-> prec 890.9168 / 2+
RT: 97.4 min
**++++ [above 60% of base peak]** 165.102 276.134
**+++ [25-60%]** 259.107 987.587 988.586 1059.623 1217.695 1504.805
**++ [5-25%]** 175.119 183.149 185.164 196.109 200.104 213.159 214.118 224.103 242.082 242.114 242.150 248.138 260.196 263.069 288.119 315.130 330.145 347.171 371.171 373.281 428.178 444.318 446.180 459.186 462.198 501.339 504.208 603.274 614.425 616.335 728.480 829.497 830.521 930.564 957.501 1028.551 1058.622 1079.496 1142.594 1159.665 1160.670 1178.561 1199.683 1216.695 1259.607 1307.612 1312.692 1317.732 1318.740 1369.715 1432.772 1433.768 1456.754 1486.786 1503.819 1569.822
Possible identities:
1. (cam)-PSFDVVC(cam)EANMVEVK - long shot, 35%
Precursor neutral mass: 1779.819 Da
Peak identities:
214.118: a2+
224.103: b2-H2O+
242.114: b2+
371.171: b3-H2O+
504.208: b4+
603.274: b5+
1079.496: y9+
1178.561: y10+
1259.607: y11-H2O+

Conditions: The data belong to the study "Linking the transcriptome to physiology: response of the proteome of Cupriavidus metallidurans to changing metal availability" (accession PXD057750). The sample analysed here came from Cupriavidus metallidurans CH34. Ultrasonication, ultracentrifugation into soluble and membrane fractions, SP3 digestion with trypsin/Lys-C, C18 cleanup; 180 min nanoLC gradient, Orbitrap Exploris 480 with FAIMS, label-free. Sample details: medium: Tris-buffered mineral salt medium with sodium gluconate. Proteins were proteolysed with trypsin. Instrument and fragmentation method: Orbitrap Exploris 480, HCD.